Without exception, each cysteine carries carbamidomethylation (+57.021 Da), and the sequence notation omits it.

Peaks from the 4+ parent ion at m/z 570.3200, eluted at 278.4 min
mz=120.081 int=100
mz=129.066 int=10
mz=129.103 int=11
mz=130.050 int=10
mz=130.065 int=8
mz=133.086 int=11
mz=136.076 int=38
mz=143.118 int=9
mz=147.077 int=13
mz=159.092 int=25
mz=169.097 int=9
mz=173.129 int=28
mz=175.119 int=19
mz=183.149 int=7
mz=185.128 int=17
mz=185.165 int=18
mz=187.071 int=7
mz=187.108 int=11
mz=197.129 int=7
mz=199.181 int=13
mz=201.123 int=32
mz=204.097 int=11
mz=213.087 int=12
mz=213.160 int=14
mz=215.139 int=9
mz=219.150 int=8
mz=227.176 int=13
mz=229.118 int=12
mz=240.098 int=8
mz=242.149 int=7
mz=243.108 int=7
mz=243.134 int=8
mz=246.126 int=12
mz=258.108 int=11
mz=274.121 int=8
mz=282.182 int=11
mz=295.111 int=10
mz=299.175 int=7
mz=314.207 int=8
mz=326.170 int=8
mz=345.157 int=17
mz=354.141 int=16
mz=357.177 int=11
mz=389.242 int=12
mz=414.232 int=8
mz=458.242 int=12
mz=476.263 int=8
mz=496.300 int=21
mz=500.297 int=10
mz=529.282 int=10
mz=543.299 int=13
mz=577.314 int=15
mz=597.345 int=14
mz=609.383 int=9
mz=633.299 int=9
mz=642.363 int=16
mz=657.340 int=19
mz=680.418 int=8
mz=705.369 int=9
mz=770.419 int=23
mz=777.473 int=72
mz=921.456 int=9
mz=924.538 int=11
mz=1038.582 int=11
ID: CIALAQLLVEQNFPAIAIHR picked at isotope +1
Est. probability: 0.85
Modifications: only the fixed ones
Elemental formula: C103H169N29O27S
Monoisotopic mass: 2276.2463 Da
Share of listed intensity explained: 41%
Protein: Spliceosome RNA helicase DDX39B (DDX39B, Q13838)
Position in protein: 300-319
Protein's organism: Homo sapiens
Stretches of unproven order: C1-I2, L8-Q11, A17-H19
Peak labels: F immonium 120.081, y1 175.119, a2 246.126, b2 274.121, internal-PAI 282.182, b3 345.157, internal-VEQ 357.177, y7^2+ 389.242, b4 458.242, y4 496.300, b5 529.282, y5 609.383, b6 657.340, y6 680.418, b7 770.419, y7 777.473, y8 924.538, y9 1038.582

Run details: Sample from Homo sapiens. Experimental condition: material: cells. Proteolysis: trypsin. Precursors were fragmented using HCD.